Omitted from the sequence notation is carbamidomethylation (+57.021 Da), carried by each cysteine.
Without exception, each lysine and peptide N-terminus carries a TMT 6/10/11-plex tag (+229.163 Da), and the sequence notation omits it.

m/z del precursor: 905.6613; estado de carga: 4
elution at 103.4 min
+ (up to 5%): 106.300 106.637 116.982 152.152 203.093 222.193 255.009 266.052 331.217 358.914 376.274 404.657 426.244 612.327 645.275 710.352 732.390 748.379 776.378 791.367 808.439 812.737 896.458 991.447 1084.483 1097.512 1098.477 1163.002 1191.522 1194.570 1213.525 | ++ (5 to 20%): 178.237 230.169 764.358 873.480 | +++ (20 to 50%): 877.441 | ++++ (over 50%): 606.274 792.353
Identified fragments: y4+ at 426.244 | y5+ at 612.327 | y9+ at 1097.512 | y10+ at 1194.570 | b4+ at 710.352 | b17++ at 1098.477 | b18++ at 1163.002 | b19++ at 1213.525 | intact tag at 230.169
Interpretation: YTTDACELPEREEGEGEETPNFSHWGPPR (good, 90%)
Modifications: only the fixed ones | Molecular formula: C153[13C]4H228N41[15N]O55S | Monoisotopic mass: 3618.6160 Da | Matched intensity: 9% | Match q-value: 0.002 | Protein: PATJ crumbs cell polarity complex component (PATJ, A0ABI7ZVG1) | Position in protein: 1036-1064 | Taxon: Felis catus | Neutral mass: 3618.616 Da | Order not fixed by the main ion series: Y1-D4, A5-E17, N21-H24, G26-R29

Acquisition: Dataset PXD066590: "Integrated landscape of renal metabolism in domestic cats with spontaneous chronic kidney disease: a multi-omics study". The specimen is from Felis catus. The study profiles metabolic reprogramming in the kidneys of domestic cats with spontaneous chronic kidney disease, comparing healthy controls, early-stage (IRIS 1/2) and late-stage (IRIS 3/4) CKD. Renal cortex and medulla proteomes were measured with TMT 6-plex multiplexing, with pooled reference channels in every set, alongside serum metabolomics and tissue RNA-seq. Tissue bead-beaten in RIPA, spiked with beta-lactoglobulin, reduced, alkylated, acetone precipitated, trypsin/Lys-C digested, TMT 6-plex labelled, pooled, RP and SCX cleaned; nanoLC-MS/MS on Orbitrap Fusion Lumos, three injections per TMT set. The peptides result from digestion with trypsin. The spectra were recorded on Orbitrap Fusion Lumos.